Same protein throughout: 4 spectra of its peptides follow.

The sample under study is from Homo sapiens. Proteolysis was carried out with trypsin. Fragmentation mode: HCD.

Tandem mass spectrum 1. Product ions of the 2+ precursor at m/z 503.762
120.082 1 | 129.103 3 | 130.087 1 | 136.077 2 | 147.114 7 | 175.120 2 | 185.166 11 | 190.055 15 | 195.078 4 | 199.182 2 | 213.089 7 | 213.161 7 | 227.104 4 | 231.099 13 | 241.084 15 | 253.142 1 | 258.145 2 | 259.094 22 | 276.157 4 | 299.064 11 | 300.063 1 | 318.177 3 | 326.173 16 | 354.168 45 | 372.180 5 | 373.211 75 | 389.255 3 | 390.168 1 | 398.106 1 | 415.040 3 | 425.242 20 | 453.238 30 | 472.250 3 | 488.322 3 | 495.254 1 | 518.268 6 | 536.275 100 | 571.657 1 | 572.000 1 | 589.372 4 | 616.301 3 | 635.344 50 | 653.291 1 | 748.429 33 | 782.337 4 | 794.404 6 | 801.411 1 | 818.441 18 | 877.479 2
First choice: EEIVYPQ(deam)K (99%)
Peak labels:
m/z 129.103: y(1)-H2O
m/z 130.087: y(1)-NH3
m/z 136.077: imm(Y)
m/z 147.114: y(1)
m/z 185.166: int(IV-CO)
m/z 213.161: int(IV)
m/z 227.104: int(PQ(deam))
m/z 231.099: a(2)
m/z 241.084: b(2)-H2O
m/z 258.145: y(2)-H2O
m/z 259.094: b(2)
m/z 276.157: y(2)
m/z 318.177: y(5)(2+)
m/z 354.168: b(3)-H2O
m/z 372.180: b(3)
m/z 373.211: y(3)
m/z 390.168: int(YPQ(deam))
m/z 453.238: b(4)-H2O
m/z 495.254: precursor-NH3(2+)
m/z 518.268: y(4)-H2O
m/z 536.275: y(4)
m/z 616.301: b(5)-H2O
m/z 635.344: y(5)
m/z 748.429: y(6)
m/z 877.479: y(7)

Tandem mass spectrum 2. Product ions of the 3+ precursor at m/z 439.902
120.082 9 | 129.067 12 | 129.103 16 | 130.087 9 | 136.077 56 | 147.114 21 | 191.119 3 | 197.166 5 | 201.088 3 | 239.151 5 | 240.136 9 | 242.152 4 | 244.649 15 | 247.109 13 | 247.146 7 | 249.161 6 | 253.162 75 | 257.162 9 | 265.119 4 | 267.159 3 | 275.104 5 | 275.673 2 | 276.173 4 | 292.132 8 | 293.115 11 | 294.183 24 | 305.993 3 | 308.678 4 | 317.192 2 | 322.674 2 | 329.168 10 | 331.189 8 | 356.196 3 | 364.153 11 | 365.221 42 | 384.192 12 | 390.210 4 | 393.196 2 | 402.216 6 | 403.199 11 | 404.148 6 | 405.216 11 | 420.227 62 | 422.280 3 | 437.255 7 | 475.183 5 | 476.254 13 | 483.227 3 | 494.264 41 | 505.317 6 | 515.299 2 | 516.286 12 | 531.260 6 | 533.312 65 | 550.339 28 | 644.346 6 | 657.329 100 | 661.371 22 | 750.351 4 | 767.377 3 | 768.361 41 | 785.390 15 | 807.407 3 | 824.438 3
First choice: KQYIQYEAFK (99%)
Peak labels:
m/z 120.082: imm(F)
m/z 129.103: y(1)-H2O
m/z 130.087: y(1)-NH3
m/z 136.077: imm(Y)
m/z 147.114: y(1)
m/z 201.088: int(EA)
m/z 239.151: b(2)-H2O
m/z 240.136: b(2)-NH3
m/z 242.152: int(IQ)
m/z 257.162: b(2)
m/z 265.119: int(YE-CO)
m/z 267.159: b(4)(2+)
m/z 275.104: int(YE-H2O)
m/z 276.173: y(2)-H2O
m/z 292.132: int(QY)
m/z 293.115: int(YE)
m/z 294.183: y(2)
m/z 322.674: b(5)-NH3(2+)
m/z 329.168: y(5)(2+)
m/z 331.189: b(5)(2+)
m/z 364.153: int(YEA)
m/z 365.221: y(3)
m/z 384.192: y(6)-H2O(2+)
m/z 393.196: y(6)(2+)
m/z 402.216: b(3)-H2O
m/z 403.199: b(3)-NH3
m/z 405.216: int(QYI)
m/z 420.227: b(3)
m/z 476.254: y(4)-H2O
m/z 494.264: y(4)
m/z 505.317: a(4)
m/z 515.299: b(4)-H2O
m/z 516.286: b(4)-NH3
m/z 533.312: b(4)
m/z 644.346: b(5)-NH3
m/z 657.329: y(5)
m/z 661.371: b(5)
m/z 767.377: y(6)-H2O
m/z 768.361: y(6)-NH3
m/z 785.390: y(6)
m/z 807.407: b(6)-NH3
m/z 824.438: b(6)

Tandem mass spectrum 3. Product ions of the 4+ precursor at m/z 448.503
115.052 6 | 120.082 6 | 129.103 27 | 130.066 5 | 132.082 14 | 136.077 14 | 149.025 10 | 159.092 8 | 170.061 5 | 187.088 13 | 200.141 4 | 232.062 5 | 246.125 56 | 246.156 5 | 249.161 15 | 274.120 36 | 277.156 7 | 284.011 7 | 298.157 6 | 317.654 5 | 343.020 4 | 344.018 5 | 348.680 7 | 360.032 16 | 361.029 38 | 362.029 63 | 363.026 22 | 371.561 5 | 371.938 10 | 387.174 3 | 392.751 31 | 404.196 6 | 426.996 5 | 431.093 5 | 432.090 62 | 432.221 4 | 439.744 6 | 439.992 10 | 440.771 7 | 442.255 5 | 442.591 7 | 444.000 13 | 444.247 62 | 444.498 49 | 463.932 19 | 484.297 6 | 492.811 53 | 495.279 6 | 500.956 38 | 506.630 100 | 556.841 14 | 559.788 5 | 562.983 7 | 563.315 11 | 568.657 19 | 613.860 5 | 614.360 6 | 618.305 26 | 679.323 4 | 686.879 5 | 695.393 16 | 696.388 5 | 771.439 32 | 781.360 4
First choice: SWKYNQSISLRRPR (99%)
Peak labels:
m/z 136.077: imm(Y)
m/z 159.092: imm(W)
m/z 246.125: a(2)
m/z 274.120: b(2)
m/z 371.561: y(9)(3+)
m/z 392.751: y(6)(2+)
m/z 404.196: b(6)(2+)
m/z 444.000: precursor-H2O(4+)
m/z 444.247: precursor-NH3(4+)
m/z 444.498: precursor-NH3(4+) isotope
m/z 463.932: y(11)(3+)
m/z 484.297: y(8)-NH3(2+)
m/z 492.811: y(8)(2+)
m/z 506.630: y(12)(3+)
m/z 556.841: y(9)(2+)
m/z 568.657: y(13)(3+)
m/z 613.860: y(10)(2+)
m/z 614.360: y(10)(2+) isotope
m/z 679.323: b(5)
m/z 686.879: y(11)-NH3(2+)
m/z 695.393: y(11)(2+)

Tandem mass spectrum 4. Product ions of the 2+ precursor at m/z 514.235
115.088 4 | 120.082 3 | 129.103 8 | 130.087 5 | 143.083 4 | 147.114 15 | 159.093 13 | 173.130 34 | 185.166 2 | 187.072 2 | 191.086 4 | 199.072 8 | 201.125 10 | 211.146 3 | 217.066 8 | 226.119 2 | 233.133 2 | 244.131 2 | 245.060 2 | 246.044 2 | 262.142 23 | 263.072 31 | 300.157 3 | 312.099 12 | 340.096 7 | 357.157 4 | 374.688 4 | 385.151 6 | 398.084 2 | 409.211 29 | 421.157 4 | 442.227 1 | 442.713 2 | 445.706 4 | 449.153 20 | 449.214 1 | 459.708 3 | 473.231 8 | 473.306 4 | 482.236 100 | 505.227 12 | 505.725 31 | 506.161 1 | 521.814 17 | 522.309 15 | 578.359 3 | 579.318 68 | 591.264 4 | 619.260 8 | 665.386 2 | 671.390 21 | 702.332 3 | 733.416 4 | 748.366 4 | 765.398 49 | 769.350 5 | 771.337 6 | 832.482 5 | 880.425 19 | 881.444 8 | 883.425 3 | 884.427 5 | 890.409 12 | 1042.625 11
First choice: M(ox)DWGLFDK (99%)
Peak labels:
m/z 120.082: imm(F)
m/z 129.103: y(1)-H2O
m/z 130.087: y(1)-NH3
m/z 147.114: y(1)
m/z 159.093: imm(W)
m/z 199.072: b(2)-CH4SO
m/z 244.131: y(2)-H2O
m/z 245.060: b(2)-H2O
m/z 262.142: y(2)
m/z 263.072: b(2)
m/z 374.688: y(6)-NH3(2+)
m/z 385.151: b(3)-CH4SO
m/z 409.211: y(3)
m/z 421.157: a(3)
m/z 449.153: b(3)
m/z 482.236: precursor-CH4SO(2+)
m/z 505.227: precursor-H2O(2+)
m/z 505.725: precursor-NH3(2+)
m/z 579.318: y(5)
m/z 591.264: a(5)
m/z 619.260: b(5)
m/z 702.332: b(6)-CH4SO
m/z 748.366: y(6)-NH3
m/z 765.398: y(6)
m/z 880.425: y(7)

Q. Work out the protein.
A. Solute carrier family 53 member 1 (XPR1, Q9UBH6).

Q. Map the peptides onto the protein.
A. KQYIQYEAFK (17-26), MDWGLFDK (532-539), EEIVYPQK (549-556), SWKYNQSISLRRPR (660-673).

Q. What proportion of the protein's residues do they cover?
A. 40 out of 696 residues (6%).